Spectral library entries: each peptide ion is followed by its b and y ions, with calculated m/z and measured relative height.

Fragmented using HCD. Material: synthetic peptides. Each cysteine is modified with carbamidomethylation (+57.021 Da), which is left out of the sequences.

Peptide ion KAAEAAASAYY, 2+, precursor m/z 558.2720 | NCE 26
    (182.081; 64) y1+
    (200.139; 1) b2+
    (271.176; 1) b3+
    (271.650; 1) b6++
    (307.169; 1) b7++
    (345.145; 40) y2+
    (350.685; 3) b8++
    (386.203; 4) b9++
    (400.219; 2) b4+
    (416.182; 1) y3+
    (467.735; 2) b10++
    (471.256; 3) b5+
    (503.214; 1) y4+
    (542.293; 6) b6+
    (574.251; 1) y5+
    (613.330; 10) b7+
    (645.288; 1) y6+
    (700.362; 13) b8+
    (716.325; 1) y7+
    (771.400; 100) b9+
    (934.463; 59) b10+

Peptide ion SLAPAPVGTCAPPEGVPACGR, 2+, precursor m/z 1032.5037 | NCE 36
    (201.123; 12) b2+
    (272.160; 5) b3+
    (369.213; 4) b4+
    (392.171; 4) y3+
    (520.253; 12) y10++
    (560.261; 49) y5+
    (659.329; 3) y6+
    (716.351; 26) y7+
    (942.446; 20) y9+
    (1039.499; 100) y10+
    (1110.536; 17) y11+
    (1270.567; 13) y12+
    (1371.614; 11) y13+
    (1428.636; 30) y14+
    (1527.704; 9) y15+
    (1624.757; 16) y16+

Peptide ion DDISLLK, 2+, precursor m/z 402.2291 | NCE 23
    (147.113; 18) y1+
    (231.061; 43) b2+
    (260.197; 15) y2+
    (287.202; 5) y5++
    (344.145; 6) b3+
    (344.716; 1) y6++
    (373.281; 11) y3+
    (431.177; 3) b4+
    (460.313; 100) y4+
    (544.261; 2) b5+
    (573.397; 82) y5+
    (657.345; 1) b6+
    (688.424; 9) y6+

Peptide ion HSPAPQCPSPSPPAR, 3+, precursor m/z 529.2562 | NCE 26
    (175.119; 2) y1+
    (220.634; 5) y4++
    (225.098; 16) b2+
    (245.624; 2) b5++
    (309.653; 28) b6++
    (312.677; 34) y6++
    (389.669; 32) b7++
    (393.188; 39) b4+
    (404.719; 26) y8++
    (438.195; 2) b8++
    (440.262; 14) y4+
    (481.711; 8) b9++
    (484.735; 15) y9++
    (490.241; 8) b5+
    (527.294; 8) y5+
    (597.290; 3) y11++
    (618.299; 57) b6+
    (624.346; 100) y6+
    (681.335; 2) y13++
    (711.378; 13) y7+
    (778.330; 43) b7+
    (808.431; 95) y8+
    (962.415; 8) b9+
    (968.462; 9) y9+